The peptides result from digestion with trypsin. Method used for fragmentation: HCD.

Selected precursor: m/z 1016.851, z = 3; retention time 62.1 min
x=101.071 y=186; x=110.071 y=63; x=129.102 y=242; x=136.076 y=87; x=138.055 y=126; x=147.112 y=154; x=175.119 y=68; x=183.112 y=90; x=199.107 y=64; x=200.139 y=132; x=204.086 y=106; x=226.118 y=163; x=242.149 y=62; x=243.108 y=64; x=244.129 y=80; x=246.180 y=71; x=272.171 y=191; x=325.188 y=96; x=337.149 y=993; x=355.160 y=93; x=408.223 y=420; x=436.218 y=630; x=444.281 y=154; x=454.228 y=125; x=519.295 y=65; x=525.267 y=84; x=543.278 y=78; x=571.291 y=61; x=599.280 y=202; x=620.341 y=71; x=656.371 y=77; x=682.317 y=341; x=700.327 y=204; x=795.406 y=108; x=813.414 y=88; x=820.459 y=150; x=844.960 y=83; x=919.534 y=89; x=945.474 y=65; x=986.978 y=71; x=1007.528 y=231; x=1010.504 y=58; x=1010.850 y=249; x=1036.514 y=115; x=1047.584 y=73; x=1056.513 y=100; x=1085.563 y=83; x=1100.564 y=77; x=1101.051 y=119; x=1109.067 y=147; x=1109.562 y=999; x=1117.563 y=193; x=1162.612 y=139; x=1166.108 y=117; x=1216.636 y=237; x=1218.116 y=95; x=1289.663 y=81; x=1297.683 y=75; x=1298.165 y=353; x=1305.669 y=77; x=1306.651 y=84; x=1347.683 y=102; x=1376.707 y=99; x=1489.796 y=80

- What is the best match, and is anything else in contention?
  1) EPQVYTLPPSREEMTKN(+0.98)QVSLTC(+57.02)LVK (prob. 0.95)

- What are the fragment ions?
  Imm-Q 101.071 | y1-H2O 129.102 | Imm-Y 136.076 | y1 147.112 | a2 199.107 | internal-PQ 226.118 | internal-KN(+0.98) 244.129 | y2 246.180 | internal-PQV 325.188 | b3-H2O 337.149 | b3 355.160 | b4-H2O 436.218 | b4 454.228 | y4 519.295 | b5-H2O 599.280 | y5 620.341 | b6-H2O 700.327 | b7-H2O 813.414 | y7 820.459 | y8 919.534 | b9-H2O 1007.528 | p-H2O 3+ 1010.850 | y9 1047.584 | b18-H2O 2+ 1056.513 | y19-H2O 2+ 1100.564 | y19-NH3 2+ 1101.051 | y19 2+ 1109.562 | y10 1162.612 | y20 2+ 1166.108 | y21 2+ 1216.636 | y22 2+ 1298.165 | y23 2+ 1347.683

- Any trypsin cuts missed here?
  n = 2; after R11 and K16.

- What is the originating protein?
  Immunoglobulin heavy constant gamma 2 (IGHG2, P01859), residues 224 to 249; it is shared, with other genes numbering 1.

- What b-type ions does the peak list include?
  b3 and b4.

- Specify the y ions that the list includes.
  y1, y2, y4, y5, y7, y8, y9, y10, y19, y20, y21, y22 and y23.